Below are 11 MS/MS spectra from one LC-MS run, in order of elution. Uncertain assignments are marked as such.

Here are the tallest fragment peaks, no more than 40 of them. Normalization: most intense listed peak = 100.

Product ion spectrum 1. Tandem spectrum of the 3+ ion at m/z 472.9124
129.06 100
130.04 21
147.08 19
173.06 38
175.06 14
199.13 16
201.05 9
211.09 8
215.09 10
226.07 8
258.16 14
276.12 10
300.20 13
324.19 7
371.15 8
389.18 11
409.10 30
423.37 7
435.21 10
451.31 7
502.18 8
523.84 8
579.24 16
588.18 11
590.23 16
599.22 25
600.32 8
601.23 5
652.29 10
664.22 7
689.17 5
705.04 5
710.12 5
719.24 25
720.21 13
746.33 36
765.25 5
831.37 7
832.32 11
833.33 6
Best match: no peptide assigned

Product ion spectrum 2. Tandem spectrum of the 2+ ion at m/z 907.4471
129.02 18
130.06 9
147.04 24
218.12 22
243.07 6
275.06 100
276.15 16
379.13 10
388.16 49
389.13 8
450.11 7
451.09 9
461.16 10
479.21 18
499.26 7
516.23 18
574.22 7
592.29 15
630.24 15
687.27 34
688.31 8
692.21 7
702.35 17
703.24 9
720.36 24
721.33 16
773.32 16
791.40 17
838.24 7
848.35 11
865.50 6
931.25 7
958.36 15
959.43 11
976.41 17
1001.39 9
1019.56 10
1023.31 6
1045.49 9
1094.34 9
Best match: no reliable match

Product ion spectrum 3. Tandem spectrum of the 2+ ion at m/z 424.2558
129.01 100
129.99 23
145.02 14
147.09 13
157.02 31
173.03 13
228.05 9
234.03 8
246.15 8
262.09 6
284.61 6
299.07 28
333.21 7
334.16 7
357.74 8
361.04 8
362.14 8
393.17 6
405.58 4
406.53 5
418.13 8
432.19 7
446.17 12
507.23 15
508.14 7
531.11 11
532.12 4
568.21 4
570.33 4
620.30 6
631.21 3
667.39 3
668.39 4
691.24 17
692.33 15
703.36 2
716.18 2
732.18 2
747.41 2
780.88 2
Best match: GVAINFVK
ID confidence: 0.95
Close rivals: none in contention
Calculated mass: 846.4963 Da
Precursor error: +0.8 ppm
Order taken from the database: G1-V2
Fragment ions:
ion	m/z
y1	147.09
y2	246.15
y3	393.17
y4	507.23
y5	620.30
y6	691.24
b2	157.02
b3	228.05
a2	129.01
y4 13C	508.14

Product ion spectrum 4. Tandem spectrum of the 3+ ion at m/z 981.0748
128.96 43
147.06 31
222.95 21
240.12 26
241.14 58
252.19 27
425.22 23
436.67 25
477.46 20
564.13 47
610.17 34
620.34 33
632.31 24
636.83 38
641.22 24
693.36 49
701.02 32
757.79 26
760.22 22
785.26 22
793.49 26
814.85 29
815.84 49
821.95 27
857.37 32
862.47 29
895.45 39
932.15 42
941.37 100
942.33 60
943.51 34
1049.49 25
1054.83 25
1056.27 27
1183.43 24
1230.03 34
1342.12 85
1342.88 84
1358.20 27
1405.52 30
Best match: unassigned

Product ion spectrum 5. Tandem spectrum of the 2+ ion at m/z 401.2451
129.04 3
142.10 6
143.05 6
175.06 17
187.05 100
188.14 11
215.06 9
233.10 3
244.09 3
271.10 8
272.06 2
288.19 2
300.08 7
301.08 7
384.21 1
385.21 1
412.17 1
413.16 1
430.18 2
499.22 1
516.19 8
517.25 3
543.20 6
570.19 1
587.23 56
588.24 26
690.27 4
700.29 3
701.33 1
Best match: TIADIIR
ID confidence: 0.90
Close rivals: none in contention
Calculated mass: 800.4756 Da
Precursor error: +0.1 ppm
Order taken from the database: D4-I5
Fragment ions:
ion	m/z
y1	175.06
y2	288.19
y4	516.19
y5	587.23
y6	700.29
b2	215.06
y2-NH3	271.10
y4-NH3	499.22
a2	187.05
y4 13C	517.25
y5 13C	588.24
y6 13C	701.33

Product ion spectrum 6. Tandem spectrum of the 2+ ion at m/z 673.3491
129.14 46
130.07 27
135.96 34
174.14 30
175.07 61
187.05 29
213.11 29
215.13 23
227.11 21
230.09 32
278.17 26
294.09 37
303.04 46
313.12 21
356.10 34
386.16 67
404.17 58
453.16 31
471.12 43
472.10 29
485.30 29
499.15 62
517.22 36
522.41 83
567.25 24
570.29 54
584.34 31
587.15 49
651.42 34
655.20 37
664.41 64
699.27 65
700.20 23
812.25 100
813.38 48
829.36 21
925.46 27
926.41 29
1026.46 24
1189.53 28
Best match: (ac)-METILEQQRR
ID confidence: 0.95
Close rivals: none in contention
Calculated mass: 1344.6820 Da
Precursor error: +1.2 ppm
Order taken from the database: L5-R9
Fragment ions:
ion	m/z
y1	175.07
y6	829.36
y8++	522.41
b1	174.14
b2	303.04
b3	404.17
b4	517.22
y2-H2O	313.12
y4-NH3	570.29
y7-NH3	925.46
y8-NH3	1026.46
b3-H2O	386.16
b4-H2O	499.15
y9++ or y4	587.15
parent-H2O++	664.41

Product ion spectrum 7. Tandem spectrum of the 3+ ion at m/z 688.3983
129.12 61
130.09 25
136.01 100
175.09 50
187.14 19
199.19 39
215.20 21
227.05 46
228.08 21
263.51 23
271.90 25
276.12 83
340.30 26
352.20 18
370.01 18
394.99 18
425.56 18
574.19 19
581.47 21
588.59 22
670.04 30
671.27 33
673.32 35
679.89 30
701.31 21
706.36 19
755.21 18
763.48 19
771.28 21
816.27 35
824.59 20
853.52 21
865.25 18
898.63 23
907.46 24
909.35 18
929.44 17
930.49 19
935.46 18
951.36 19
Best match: no reliable match

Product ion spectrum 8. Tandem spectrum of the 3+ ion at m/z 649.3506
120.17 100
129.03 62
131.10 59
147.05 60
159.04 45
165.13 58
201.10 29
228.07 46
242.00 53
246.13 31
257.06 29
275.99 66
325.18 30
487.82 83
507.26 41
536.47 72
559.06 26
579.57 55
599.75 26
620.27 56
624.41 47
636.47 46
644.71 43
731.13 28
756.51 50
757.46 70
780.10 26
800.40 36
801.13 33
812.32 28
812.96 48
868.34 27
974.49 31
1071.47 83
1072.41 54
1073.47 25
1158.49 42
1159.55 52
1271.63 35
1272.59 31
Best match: SPGFGLDLPSANFSAPKIK
ID confidence: 0.50
Close rivals: something else, 0.50
Fragment ions:
ion	m/z
y1	147.05
y11	1159.55
y18+++	620.27
b3	242.00
b6	559.06
b15++	731.13
b16++	780.10
y1-H2O	129.03
Imm-F	120.17

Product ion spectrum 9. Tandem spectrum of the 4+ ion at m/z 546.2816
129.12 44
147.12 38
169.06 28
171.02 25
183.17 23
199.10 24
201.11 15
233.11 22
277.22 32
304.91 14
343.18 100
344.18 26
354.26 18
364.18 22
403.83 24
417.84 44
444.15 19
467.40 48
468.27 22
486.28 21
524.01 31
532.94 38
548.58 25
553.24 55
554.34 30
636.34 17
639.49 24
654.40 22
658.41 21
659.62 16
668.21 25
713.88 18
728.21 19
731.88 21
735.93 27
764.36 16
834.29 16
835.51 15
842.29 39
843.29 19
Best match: unknown

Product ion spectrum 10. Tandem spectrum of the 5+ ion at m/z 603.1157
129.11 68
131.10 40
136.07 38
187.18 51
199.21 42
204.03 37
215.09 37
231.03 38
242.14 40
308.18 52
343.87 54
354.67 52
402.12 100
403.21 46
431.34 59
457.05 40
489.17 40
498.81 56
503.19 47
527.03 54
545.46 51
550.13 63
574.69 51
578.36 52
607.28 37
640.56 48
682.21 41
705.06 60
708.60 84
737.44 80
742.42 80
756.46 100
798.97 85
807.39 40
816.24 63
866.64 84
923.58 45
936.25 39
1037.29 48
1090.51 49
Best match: unassigned

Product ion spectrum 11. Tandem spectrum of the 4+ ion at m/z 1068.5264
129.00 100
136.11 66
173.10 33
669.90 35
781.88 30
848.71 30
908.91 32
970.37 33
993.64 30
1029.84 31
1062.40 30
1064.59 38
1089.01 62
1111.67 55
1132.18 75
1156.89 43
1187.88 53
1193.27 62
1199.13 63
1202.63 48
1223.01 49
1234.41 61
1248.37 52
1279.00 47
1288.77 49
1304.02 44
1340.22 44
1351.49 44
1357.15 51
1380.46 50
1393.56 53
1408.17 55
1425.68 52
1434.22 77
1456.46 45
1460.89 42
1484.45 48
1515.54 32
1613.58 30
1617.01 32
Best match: not identified

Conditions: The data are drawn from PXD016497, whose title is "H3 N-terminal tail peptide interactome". The sample originates from Xenopus laevis. Experimental condition: material: egg extract; extract: biotinylated H3.3 N-terminal tail peptide pull-down, streptavidin beads. The digestion used trypsin. MS/MS on Orbitrap Fusion, fragmentation by HCD. Low-resolution MS/MS; allow 0.5 m/z on fragment masses.